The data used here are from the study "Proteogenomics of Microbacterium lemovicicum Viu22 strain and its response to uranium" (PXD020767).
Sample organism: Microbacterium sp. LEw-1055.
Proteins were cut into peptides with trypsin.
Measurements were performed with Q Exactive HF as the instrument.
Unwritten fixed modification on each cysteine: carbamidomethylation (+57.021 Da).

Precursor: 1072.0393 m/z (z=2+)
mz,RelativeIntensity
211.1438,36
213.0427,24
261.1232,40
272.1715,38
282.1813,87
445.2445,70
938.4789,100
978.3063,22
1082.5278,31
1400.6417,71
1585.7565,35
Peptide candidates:
#1 YPLALGQGNFGSPGNQGAAAPR, 0.90
Mods: none
Chemical formula: C94H143N29O29
Calculated monoisotopic mass: 2142.0606 Da
Precursor error: +1.6 ppm
Share of listed intensity explained: 79%
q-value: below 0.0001
Protein: DNA gyrase subunit A (gyrA, A0A4Y3QLX1)
Residues: 115-136
Precursor neutral mass: 2142.064 Da
Labelled peaks: 938.4789 [y10] | 282.1813 [internal PLA] | 445.2445 [b4] | 261.1232 [b2] | 272.1715 [y2] | 211.1438 [internal PL] | 1585.7565 [y17] | 1082.5278 [y12]